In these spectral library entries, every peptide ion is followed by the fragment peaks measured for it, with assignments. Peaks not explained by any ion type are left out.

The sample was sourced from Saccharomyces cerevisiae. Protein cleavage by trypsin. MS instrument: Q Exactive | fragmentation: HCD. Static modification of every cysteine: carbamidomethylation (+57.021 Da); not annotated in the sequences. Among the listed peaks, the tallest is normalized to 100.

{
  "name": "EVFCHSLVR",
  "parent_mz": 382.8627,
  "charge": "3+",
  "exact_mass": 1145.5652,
  "peak_mz": [611.363, 474.304, 459.737, 386.200, 377.689, 377.196, 338.181, 306.826, 306.185, 297.180, 274.188, 211.108, 201.124, 175.119, 120.081, 110.072, 102.056, 86.097, 84.045],
  "abundance": [25, 28, 30, 40, 13, 12, 9, 9, 24, 5, 8, 6, 14, 17, 100, 14, 7, 46, 12],
  "ann": ["y5", "y4", "y7++", "y6++", "y6-NH3++", "y6-H2O++", "internal-HSL", "y7+++", "y5++", "y5-H2O++", "y2", "b2-H2O", "a2", "y1", "imm. F", "imm. H", "a1", "imm. L/I", "imm. E-H2O"]
}
Confidence: almost certain

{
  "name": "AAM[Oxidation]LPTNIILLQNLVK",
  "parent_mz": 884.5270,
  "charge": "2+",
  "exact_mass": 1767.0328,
  "peak_mz": [1478.930, 1365.848, 1348.832, 1347.848, 1268.795, 1167.751, 1053.705, 940.619, 853.028, 852.520, 828.428, 827.534, 811.405, 740.470, 739.970, 715.342, 714.449, 683.428, 652.404, 601.367, 539.319, 500.253, 473.309, 426.236, 403.202, 375.205, 359.266, 358.180, 339.201, 332.164, 313.150, 295.140, 290.117, 261.127, 246.181, 233.132, 228.134, 226.119, 219.080, 211.145, 199.108, 171.113, 147.113, 143.081, 130.087, 129.103],
  "abundance": [11, 100, 5, 3, 7, 7, 8, 27, 5, 4, 5, 18, 3, 5, 4, 3, 13, 10, 4, 12, 5, 2, 7, 6, 13, 10, 2, 1, 2, 4, 4, 2, 76, 4, 4, 10, 2, 3, 2, 1, 2, 2, 3, 2, 2, 3],
  "ann": ["y13", "y12", "y12-NH3", "y12-H2O", "y11", "y10", "y9", "y8", "precursor-CH4SO++ 13C", "precursor-CH4SO++", "b8", "y7", "b8-NH3", "y13++ 13C", "y13++", "b7", "y6", "y12++", "internal-PTNIIL", "y5", "internal-PTNII", "b5", "y4", "internal-LPTN", "b4", "a4", "y3", "internal-M[Oxidation]LP", "b4-CH4SO", "internal-AM[Oxidation]L", "internal-PTN", "internal-PTN-H2O", "b3", "internal-M[Oxidation]L", "y2", "internal-M[Oxidation]L-CO", "internal-NI", "b3-CH4SO", "internal-AM[Oxidation]", "internal-LP", "internal-PT", "internal-PT-CO", "y1", "b2", "y1-NH3", "y1-H2O"]
}
Confidence: almost certain